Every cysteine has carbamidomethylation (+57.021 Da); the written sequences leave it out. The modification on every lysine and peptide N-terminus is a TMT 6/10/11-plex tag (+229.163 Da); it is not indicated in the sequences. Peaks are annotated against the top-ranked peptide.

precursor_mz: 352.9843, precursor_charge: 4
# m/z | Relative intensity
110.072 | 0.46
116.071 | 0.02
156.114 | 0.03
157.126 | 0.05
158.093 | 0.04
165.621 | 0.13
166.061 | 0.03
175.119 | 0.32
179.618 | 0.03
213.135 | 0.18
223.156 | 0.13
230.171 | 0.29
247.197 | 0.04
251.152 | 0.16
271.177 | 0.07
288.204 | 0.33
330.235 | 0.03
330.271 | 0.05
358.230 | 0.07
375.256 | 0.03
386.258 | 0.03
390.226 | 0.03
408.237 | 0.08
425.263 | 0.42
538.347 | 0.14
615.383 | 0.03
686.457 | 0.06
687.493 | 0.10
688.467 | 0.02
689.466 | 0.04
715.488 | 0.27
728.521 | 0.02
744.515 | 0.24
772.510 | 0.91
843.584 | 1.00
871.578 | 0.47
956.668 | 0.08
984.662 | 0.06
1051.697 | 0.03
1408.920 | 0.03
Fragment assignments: Imm-H = 110.072, y1-NH3 = 158.093, y1 = 175.119, y3²⁺ = 213.135, int IH-CO = 223.156, cleaved tag = 230.171, int IH = 251.152, y2-NH3 = 271.177, y2 = 288.204, a1 = 330.235, b1 = 358.230, y3-NH3 = 408.237, y3 = 425.263, y4 = 538.347, a2 = 687.493, b2 = 715.488, a3 = 744.515, b3 = 772.510, a4 = 843.584, b4 = 871.578, a5 = 956.668, b5 = 984.662, y7 = 1051.697, prec = 1408.920
Likeliest peptide: QKGVIHIR (99%)
Modified residues: only the fixed ones; Formula: C58[13C]8H115N17[15N]2O14; Precursor mass error: +0.1 ppm; Explained intensity: 90%; Bonds covered: 7 of 7; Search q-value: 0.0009; Protein: Small ribosomal subunit protein uS11m (MRPS11, P82912); Observed mass: 1407.908 Da; Order not shown by the fragments: none

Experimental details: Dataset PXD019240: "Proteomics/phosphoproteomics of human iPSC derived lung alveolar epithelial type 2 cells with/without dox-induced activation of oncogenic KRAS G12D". Sample: Homo sapiens. Sample details: strain: iPSC line with NKX2-1 GFP and SFTPC tdTomato reporters; material: iPSC-derived alveolar epithelial type 2 cells; genotype: doxycycline-inducible KRAS G12D in AAVS1; extract: whole proteome; tmt mix: doxycycline vs vehicle. The proteins underwent trypsin digestion. The data come from Q Exactive HF-X. Fragments with a clear isotope pattern were recalculated as singly charged ions.